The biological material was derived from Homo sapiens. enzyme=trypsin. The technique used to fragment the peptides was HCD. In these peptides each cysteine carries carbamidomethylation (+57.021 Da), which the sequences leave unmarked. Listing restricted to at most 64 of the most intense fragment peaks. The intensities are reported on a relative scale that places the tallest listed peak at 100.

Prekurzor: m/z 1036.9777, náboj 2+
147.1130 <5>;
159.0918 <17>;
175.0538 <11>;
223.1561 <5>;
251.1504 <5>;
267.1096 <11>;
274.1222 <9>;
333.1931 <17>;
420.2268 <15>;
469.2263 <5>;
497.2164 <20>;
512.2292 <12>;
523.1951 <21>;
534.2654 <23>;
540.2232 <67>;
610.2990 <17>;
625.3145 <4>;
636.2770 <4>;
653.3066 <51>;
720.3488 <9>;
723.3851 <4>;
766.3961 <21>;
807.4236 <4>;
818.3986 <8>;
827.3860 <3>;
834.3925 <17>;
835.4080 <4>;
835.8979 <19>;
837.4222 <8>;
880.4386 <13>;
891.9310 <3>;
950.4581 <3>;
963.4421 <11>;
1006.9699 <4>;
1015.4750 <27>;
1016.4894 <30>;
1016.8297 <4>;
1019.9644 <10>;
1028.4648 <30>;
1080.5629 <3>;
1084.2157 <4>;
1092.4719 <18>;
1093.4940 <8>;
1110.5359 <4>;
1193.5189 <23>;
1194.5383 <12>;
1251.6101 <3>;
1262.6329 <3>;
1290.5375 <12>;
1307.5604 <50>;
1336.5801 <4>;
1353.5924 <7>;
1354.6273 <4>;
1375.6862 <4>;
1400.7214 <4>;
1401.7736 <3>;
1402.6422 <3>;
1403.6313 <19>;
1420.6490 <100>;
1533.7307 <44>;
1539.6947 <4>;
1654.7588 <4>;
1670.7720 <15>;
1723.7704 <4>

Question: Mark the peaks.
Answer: {"y1": 147.1130, "W immonium": 159.0918, "b1": 175.0538, "int HI-CO": 223.1561, "int HI": 251.1504, "int EH": 267.1096, "b2": 274.1222, "y2": 333.1931, "y3": 420.2268, "a4": 512.2292, "y4": 534.2654, "b4": 540.2232, "a5": 625.3145, "b5": 653.3066, "y5": 720.3488, "b6": 766.3961, "b13(2+)": 827.3860, "y6": 834.3925, "y13(2+)": 835.8979, "b7": 880.4386, "y7": 963.4421, "precursor-NH3(2+)": 1028.4648, "y8": 1092.4719, "b9-NH3": 1093.4940, "b9": 1110.5359, "y9": 1193.5189, "y10-NH3": 1290.5375, "y10": 1307.5604, "b11-NH3": 1336.5801, "b11": 1353.5924, "y11-H2O": 1402.6422, "y11-NH3": 1403.6313, "y11": 1420.6490, "y12": 1533.7307, "b12": 1539.6947, "y13": 1670.7720, "b14-NH3": 1723.7704}

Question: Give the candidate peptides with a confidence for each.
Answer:
  [Carbamyl]-MVEHILNTEENWNSWK: 99%